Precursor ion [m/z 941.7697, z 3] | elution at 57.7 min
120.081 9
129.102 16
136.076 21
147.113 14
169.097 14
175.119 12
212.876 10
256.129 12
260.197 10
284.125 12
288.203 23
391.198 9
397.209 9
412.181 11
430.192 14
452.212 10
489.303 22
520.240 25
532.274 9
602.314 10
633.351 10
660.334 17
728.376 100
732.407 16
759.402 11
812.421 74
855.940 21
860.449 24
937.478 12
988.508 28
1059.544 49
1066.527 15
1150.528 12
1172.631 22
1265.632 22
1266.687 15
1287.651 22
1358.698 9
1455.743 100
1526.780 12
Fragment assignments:
| m/z | ion |
|---|---|
| 147.113 | y1 +K |
| 260.197 | y2 +L |
| 489.303 | y4 +TQ |
| 732.407 | y6 +GW |
| 1150.528 | y9 +C[Carbamidomethyl]EE |
| 937.478 | b8 |
| 1066.527 | b9 +E |
| 129.102 | y1-H2O |
| 120.081 | imm. F |
| 136.076 | imm. Y |
Assignment: KFSNPYSIEYSELDC[Carbamidomethyl]EEGWTQLK, 90%
Mass error: +4.5 ppm
Share of listed intensity explained: 17%
Protein: Interferon-induced protein with tetratricopeptide repeats 3 (IFIT3, O14879)
Protein's organism: Homo sapiens
Observed mass: 2822.287 Da

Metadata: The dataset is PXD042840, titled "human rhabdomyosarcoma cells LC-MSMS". Origin (species): Homo sapiens. Conditions of this sample: strain: RD cell line; EV-A71 strain H; material: cells; medium: DMEM with 2% FBS; treatment: EV-A71 infection + vehicle (PBS); dose: MOI 0.01; time: 24 h. The proteins underwent trypsin digestion. Spectra were acquired by HCD fragmentation; the instrument was Q Exactive HF.